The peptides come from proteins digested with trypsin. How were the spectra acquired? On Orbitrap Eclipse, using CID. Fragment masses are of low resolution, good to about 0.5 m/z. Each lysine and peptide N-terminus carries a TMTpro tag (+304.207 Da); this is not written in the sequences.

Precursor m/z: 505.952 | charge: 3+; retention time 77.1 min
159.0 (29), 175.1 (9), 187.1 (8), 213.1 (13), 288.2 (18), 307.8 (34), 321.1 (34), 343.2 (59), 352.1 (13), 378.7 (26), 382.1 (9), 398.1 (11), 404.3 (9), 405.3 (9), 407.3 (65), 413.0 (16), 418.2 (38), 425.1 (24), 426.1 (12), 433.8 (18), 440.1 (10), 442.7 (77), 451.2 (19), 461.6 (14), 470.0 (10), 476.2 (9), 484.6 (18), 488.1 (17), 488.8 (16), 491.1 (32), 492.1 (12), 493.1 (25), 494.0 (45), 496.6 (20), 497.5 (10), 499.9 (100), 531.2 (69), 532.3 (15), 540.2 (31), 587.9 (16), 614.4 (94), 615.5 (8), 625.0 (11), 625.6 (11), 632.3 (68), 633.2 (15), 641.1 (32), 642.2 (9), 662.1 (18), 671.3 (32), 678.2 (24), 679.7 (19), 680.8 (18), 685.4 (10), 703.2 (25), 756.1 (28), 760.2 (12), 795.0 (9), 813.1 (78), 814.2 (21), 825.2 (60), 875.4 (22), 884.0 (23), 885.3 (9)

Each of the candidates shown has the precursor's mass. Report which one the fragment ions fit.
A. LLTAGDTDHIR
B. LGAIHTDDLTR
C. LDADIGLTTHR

Result: A, LLTAGDTDHIR. Compare the matched b and y ions: 22 for A, 3 for B and 5 for C.

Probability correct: 0.99
Assigned peaks:
precursor-H2O+++	499.9
y7	813.1
y8++	442.7
b2	531.2
b3	632.3
y7++	407.3
b1	418.2
y5++	321.1
y5	641.1
b10++	671.3
y4	540.2
y6	756.1
y6++	378.7
y9++	493.1
b4	703.2
y3	425.1
y8	884.0
b6	875.4
y7 isotope	814.2
y2	288.2
b7++	488.8
b3 isotope	633.2
b2 isotope	532.3
y3++	213.1
b5	760.2
y5 isotope	642.2
y1	175.1